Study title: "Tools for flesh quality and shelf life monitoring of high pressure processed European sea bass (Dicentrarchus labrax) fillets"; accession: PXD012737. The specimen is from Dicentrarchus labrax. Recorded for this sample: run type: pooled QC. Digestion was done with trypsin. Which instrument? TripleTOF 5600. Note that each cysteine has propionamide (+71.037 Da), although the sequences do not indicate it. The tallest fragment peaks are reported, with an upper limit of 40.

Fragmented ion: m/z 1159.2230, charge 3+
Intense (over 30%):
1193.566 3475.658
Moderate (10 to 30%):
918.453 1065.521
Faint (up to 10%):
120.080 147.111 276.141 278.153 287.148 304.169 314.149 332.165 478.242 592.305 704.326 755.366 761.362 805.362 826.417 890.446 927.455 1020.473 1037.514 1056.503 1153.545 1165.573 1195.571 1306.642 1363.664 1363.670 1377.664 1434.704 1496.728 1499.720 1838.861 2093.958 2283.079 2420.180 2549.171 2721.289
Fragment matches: 120.080 is immonium F, 147.111 is y1, 278.153 is y2, 287.148 is b2-NH3, 332.165 is internal SIM, 592.305 is y5, 704.326 is b5, 755.366 is y6, 761.362 is y14++, 805.362 is b6, 826.417 is y7, 918.453 is b7, 927.455 is y8, 1056.503 is y9, 1065.521 is b8, 1153.545 is prec-NH3+++, 1193.566 is b9, 1306.642 is y11, 1363.670 is y12, 1377.664 is b11, 1434.704 is y13, 1499.720 is b26++, 1838.861 is y17, 2283.079 is b20, 2420.180 is b21, 2549.171 is b22, 2721.289 is b24, 3475.658 is prec
Peptide matches:
* FRCPETLFQPSFIGMESAGIHETAYNSIMK (0.99)
Mods: only the fixed ones | Elemental formula: C155H235N39O46S3 | Matched intensity: 87% | Bond coverage: 20 of 29 | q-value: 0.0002 | Precursor neutral mass: 3474.647 Da | Order taken from the database: F1-E5, P10-S11, F12-I13, G14-E16, S27-I28